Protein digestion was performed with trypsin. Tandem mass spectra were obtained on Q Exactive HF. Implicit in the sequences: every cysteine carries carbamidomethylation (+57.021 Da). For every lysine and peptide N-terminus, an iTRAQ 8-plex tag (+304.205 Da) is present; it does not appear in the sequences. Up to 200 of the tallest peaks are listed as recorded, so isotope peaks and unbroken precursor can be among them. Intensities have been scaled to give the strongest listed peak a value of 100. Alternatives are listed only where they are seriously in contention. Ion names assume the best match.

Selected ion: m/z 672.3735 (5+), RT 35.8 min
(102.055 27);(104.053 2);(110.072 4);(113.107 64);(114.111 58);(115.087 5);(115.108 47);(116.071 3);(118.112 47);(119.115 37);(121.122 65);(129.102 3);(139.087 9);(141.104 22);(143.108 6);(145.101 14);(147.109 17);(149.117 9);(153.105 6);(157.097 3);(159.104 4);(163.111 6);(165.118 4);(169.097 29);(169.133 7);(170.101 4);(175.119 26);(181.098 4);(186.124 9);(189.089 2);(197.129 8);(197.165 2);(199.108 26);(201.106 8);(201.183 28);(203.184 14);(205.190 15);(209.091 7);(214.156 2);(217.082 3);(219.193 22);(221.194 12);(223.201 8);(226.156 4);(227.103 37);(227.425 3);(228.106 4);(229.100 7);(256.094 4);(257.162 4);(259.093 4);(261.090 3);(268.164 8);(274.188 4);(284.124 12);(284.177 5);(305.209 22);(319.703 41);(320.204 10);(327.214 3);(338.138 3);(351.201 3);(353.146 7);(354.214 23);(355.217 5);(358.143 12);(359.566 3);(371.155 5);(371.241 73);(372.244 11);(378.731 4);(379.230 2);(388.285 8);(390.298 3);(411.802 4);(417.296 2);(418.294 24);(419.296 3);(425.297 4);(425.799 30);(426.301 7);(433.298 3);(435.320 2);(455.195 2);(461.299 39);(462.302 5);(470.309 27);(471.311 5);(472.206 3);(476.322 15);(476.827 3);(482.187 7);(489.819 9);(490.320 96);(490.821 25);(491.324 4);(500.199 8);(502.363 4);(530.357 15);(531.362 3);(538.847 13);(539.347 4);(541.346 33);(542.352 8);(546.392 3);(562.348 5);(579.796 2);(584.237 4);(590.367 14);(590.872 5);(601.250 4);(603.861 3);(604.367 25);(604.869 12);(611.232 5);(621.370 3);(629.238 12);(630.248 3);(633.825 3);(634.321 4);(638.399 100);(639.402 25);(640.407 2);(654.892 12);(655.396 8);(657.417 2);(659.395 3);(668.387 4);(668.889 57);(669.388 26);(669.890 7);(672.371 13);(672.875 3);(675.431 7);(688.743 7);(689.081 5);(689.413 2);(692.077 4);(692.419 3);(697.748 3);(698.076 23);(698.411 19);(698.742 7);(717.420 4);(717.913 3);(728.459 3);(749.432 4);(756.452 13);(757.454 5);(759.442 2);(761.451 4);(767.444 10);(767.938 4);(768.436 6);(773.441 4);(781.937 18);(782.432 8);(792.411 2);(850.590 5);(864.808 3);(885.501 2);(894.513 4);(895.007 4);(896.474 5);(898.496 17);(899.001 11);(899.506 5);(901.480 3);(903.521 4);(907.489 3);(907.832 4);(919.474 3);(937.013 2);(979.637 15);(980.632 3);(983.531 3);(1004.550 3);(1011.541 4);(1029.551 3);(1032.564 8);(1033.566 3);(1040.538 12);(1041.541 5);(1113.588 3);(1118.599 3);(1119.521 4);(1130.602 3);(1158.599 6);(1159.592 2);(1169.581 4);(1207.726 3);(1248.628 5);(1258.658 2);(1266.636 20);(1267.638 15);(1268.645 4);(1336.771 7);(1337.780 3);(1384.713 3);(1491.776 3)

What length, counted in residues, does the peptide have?
Its length is 22 residues.

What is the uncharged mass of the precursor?
Take the m/z, subtract 1.00728, multiply what remains by 5, and you get 3356.831 Da.

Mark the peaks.
y1 at 175.119, y2 at 274.188, y3 at 371.241, y3++ at 186.124, y4 at 470.309, y5 at 541.346, y6 at 638.399, y6++ at 319.703, y7 at 767.444, y8 at 896.474, y9 at 983.531, y10 at 1040.538, y11 at 1169.581, y12 at 1266.636, y12++ at 633.825, y14++ at 898.496, y16++ at 1011.541, b1 at 418.294, b2 at 850.590, b2++ at 425.799, b3 at 979.637, b3++ at 490.320, b4++ at 538.847, b5 at 1207.726, b5++ at 604.367, b6 at 1336.771, b6++ at 668.889, b7++ at 717.420, b8++ at 781.937, b10+++ at 698.076, b12+++ at 773.441, b16+++ at 907.489, y2-NH3 at 257.162, y3-NH3 at 354.214, y6-NH3 at 621.370, y7-H2O at 749.432, y12-H2O at 1248.628, b2-NH3++ at 417.296, a1 at 390.298, prec^5 at 672.371, int(PA) at 169.097, int(VP-CO) at 169.133, int(SE-CO) at 189.089, int(VP) at 197.129, int(EP-CO) at 199.108, int(PM-CO) at 201.106, int(EP-H2O) at 209.091, int(SE) at 217.082, int(EP) at 227.103, int(PM) at 229.100, int(EE) at 259.093, int(ME) at 261.090, int(PAV) at 268.164, int(PEG) at 284.124, int(EPM) at 358.143, int(PEGS) at 371.155, int(PMEP) at 455.195, int(PEGSE) at 500.199, int(PK-CO) at 502.363, int(PK) at 530.357, int(KE) at 562.348, int(PMEPE) at 584.237, int(PEGSEE) at 629.238, int(PEPK) at 756.452, Imm-E at 102.055, Imm-M at 104.053, reporter at 113.107, reporter at 114.111, reporter at 115.108, reporter at 118.112, reporter at 119.115, reporter at 121.122, int(PA) iso1 at 170.101, int(EP) iso1 at 228.106, y6++ iso1 at 320.204, y3-NH3 iso1 at 355.217, y3 iso1 at 372.244, b1 iso1 at 419.296, b2++ iso1 at 426.301, y4 iso1 at 471.311, b3++ iso1 at 490.821, b3++ iso2 at 491.324, int(PK) iso1 at 531.362, b4++ iso1 at 539.347, y5 iso1 at 542.352, b5++ iso1 at 604.869, y12++ iso1 at 634.321, y6 iso1 at 639.402, y6 iso2 at 640.407, b6++ iso1 at 669.388, b6++ iso2 at 669.890, b10+++ iso1 at 698.411, b10+++ iso2 at 698.742, int(PEPK) iso1 at 757.454, b8++ iso1 at 782.432, y14++ iso1 at 899.001, y14++ iso2 at 899.506, b3 iso1 at 980.632, y10 iso1 at 1041.541, y12 iso1 at 1267.638, y12 iso2 at 1268.645, b6 iso1 at 1337.780

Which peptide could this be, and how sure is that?
LKEPMEPEPKPEGSEEPAVPVR
Reliability: high, 99%
Not ruled out: none close

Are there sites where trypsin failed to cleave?
Yes, 1: after K2.

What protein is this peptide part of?
Anion exchange protein (SLC4A1, A0A452E115), residues 304 to 325 (shared; other genes: 6).